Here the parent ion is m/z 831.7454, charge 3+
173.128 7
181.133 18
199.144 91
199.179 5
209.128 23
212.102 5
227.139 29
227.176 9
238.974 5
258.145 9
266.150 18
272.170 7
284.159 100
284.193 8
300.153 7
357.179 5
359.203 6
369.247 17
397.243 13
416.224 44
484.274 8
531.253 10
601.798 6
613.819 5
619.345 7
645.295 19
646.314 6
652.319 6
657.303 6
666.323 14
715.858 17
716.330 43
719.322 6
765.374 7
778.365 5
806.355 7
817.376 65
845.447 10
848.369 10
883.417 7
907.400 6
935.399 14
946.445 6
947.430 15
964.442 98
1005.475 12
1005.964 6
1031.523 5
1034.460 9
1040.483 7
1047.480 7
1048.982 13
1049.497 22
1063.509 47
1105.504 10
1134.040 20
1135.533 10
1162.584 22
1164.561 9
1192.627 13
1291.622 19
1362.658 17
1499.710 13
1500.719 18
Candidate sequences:
#1 [Acetyl]-ALGISPFHEHAEVVFTANDSGPR [fairly high, 85%]
Modified residues: acetylation on the N-terminus
Calculated monoisotopic mass: 2492.2084 Da
Share of listed intensity explained: 78%
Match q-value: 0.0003
Source protein: Transthyretin (TTR, P02766)
Protein's organism: Homo sapiens
Observed mass: 2492.214 Da
Marked peaks: 272.170 y2, 416.224 y4, 531.253 y5, 645.295 y6, 716.330 y7, 817.376 y8, 964.442 y9, 1063.509 y10, 1162.584 y11, 1291.622 y12, 646.314 y12++, 1362.658 y13, 1499.710 y14, 883.417 y16++, 1005.475 y18++, 1048.982 y19++, 1134.040 y21++, 227.139 b2, 284.159 b3, 397.243 b4, 484.274 b5, 601.798 b11++, 666.323 b12++, 715.858 b13++, 946.445 y9-H2O, 947.430 y9-NH3, 1040.483 y19-NH3++, 209.128 b2-H2O, 266.150 b3-H2O, 199.144 a2, 369.247 a4, 258.145 int(GIS), 300.153 int(AEV), 719.322 int(PFHEHA), 1500.719 y14 M+1

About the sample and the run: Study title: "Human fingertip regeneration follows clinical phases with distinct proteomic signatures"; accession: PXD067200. Source species: Homo sapiens. Experimental condition: material: wound fluid; clinical group: fingertip amputation wound; treatment: silicone finger cap. Proteins were cut into peptides with trypsin. Source instrument: Q Exactive HF.